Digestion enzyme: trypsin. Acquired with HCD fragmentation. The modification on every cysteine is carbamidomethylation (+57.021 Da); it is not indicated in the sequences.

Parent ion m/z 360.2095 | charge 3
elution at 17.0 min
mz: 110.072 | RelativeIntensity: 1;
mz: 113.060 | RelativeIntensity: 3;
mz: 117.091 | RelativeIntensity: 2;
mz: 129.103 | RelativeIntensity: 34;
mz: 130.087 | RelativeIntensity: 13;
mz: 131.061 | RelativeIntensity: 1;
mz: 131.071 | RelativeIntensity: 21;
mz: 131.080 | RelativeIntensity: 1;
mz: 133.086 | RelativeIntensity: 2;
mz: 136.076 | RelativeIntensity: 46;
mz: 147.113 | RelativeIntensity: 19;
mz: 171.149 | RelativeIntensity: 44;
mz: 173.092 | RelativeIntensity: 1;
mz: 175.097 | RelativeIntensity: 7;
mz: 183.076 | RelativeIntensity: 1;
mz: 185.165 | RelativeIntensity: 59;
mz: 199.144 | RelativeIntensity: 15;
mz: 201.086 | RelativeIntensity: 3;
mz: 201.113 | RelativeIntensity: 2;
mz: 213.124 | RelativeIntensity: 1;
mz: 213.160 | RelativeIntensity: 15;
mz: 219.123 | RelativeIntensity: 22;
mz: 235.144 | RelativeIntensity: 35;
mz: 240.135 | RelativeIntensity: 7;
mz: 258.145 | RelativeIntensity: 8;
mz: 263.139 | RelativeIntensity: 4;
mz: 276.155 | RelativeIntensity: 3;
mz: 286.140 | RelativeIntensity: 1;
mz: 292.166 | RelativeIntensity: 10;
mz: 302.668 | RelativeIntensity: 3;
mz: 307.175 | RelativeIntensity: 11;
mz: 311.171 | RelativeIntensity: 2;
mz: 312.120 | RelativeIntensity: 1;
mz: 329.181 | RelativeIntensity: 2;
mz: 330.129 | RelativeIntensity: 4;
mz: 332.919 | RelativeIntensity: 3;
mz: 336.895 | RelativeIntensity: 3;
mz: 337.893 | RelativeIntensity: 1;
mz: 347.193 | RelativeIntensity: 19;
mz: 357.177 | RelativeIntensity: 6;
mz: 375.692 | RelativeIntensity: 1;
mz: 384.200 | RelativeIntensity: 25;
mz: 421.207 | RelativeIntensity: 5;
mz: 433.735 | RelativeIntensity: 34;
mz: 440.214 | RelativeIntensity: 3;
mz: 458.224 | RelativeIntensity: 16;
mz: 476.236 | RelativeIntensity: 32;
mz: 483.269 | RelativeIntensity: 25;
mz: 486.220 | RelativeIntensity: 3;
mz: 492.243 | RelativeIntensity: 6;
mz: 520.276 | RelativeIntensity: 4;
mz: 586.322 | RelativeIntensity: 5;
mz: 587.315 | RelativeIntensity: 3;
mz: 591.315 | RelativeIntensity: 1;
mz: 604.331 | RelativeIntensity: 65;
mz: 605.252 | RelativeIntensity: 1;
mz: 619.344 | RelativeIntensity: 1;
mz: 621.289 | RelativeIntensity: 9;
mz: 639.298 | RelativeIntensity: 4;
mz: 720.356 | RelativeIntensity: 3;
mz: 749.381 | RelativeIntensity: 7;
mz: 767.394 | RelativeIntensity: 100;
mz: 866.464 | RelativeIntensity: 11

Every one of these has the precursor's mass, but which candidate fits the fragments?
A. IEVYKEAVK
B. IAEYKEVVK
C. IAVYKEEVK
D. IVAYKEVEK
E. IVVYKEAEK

E, IVVYKEAEK.

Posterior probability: 99%
Fragment annotation:
147.11,y1+
276.16,y2+
347.19,y3+
476.24,y4+
604.33,y5+
302.67,y5++
767.39,y6+
384.20,y6++
866.46,y7+
433.74,y7++
483.27,y8++
213.16,b2+
129.10,y1-H2O+
130.09,y1-NH3+
258.15,y2-H2O+
329.18,y3-H2O+
458.22,y4-H2O+
586.32,y5-H2O+
749.38,y6-H2O+
375.69,y6-NH3++
185.17,a2+
171.15,internal VV-CO
173.09,internal EA-CO
183.08,internal EA-H2O
199.14,internal VV
201.09,internal EA
235.14,internal VY-CO
263.14,internal VY
292.17,internal YK
312.12,internal EAE-H2O
330.13,internal EAE
421.21,internal YKE
492.24,internal YKEA
520.28,internal VYKE
136.08,imm(Y)